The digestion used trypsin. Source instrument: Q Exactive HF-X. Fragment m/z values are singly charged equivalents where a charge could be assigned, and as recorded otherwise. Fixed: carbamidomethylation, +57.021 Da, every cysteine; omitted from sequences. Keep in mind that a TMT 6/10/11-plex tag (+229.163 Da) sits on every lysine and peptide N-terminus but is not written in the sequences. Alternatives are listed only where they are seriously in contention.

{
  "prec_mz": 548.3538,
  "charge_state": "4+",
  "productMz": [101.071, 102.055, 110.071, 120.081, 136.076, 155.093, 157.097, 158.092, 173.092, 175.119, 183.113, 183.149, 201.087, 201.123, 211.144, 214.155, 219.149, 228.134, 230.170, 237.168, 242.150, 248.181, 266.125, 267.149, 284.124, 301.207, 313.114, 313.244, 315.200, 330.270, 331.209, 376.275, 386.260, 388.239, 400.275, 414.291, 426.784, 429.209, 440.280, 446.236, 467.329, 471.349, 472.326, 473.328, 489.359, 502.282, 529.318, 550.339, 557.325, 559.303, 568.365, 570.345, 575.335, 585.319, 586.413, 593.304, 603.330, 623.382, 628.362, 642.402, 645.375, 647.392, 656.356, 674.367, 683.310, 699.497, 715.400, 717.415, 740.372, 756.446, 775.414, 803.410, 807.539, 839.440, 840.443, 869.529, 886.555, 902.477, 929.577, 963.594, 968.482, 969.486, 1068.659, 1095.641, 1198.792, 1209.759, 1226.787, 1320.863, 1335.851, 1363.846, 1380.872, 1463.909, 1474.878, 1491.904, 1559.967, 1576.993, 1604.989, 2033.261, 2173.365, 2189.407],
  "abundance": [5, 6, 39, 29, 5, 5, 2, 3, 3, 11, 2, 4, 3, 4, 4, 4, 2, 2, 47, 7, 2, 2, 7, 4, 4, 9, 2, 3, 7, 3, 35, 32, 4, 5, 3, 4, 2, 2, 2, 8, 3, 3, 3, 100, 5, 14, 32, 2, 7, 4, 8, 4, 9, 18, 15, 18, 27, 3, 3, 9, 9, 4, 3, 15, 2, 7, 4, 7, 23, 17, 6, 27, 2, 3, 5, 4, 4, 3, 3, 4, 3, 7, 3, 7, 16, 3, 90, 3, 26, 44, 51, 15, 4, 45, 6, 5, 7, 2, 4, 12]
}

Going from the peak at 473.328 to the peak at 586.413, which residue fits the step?
The gap comes to 113.085. The residue that fits is leucine or isoleucine (L/I), residue mass 113.084.

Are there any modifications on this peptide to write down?
No, none.

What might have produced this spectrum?
ALDLNLKHQILPK
How sure: 0.99
Not ruled out: none close

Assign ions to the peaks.
101.07,imm Q
110.07,imm H
183.15,LP-CO internal
211.14,LP internal
214.16,QI-CO internal
228.13,LN internal
230.17,whole tag
237.17,y2²⁺
242.15,QI internal
266.13,HQ internal
301.21,b1
376.28,y1
414.29,b2
471.35,LK internal
473.33,y2
529.32,b3
586.41,y3
623.38,KHQ internal
642.40,b4
699.50,y4
756.45,b5
869.53,b6
1198.79,a7
1209.76,b7-NH3
1226.79,b7
1335.85,a8
1363.85,b8
1463.91,a9
1474.88,b9-NH3
1491.90,b9
1576.99,a10
1604.99,b10